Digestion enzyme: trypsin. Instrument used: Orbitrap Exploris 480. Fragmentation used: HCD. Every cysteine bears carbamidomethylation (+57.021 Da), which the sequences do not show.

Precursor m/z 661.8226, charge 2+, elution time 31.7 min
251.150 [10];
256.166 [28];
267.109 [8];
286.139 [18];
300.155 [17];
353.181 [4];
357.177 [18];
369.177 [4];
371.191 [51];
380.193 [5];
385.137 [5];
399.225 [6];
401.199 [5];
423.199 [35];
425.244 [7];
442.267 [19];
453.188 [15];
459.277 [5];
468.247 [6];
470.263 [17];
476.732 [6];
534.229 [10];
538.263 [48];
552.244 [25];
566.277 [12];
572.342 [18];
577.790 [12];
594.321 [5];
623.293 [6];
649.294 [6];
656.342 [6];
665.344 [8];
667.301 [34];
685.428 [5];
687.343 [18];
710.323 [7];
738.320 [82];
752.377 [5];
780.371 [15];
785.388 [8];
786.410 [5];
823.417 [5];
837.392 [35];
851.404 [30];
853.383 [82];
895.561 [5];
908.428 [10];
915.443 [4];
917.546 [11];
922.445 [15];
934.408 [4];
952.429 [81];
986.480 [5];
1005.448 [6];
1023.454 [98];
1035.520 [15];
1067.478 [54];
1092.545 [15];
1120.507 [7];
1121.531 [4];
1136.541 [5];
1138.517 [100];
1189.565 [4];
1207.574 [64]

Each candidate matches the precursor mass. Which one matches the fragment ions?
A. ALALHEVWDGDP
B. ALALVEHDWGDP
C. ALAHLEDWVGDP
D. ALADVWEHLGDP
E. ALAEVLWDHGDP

Answer: D

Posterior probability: 0.99
Assignments:
- 401.199: y4+
- 538.263: y5+ +H
- 667.301: y6+ +E
- 853.383: y7+ +W
- 476.732: y8++ +V
- 1067.478: y9+ +D
- 1138.517: y10+ +A
- 256.166: b3+ +ALA
- 371.191: b4+ +D
- 470.263: b5+ +V
- 656.342: b6+ +W
- 785.388: b7+ +E
- 922.445: b8+ +H
- 1035.520: b9+ +L
- 1092.545: b10+ +G
- 1207.574: b11+ +D
- 649.294: y6-H2O+
- 1120.507: y10-H2O+
- 353.181: b4-H2O+
- 1189.565: b11-H2O+
- 442.267: a5+
- 251.150: internal HL
- 267.109: internal EH
- 286.139: internal ADV
- 300.155: internal LAD
- 380.193: internal EHL
- 399.225: internal LADV
- 423.199: internal HLGD
- 453.188: internal WEH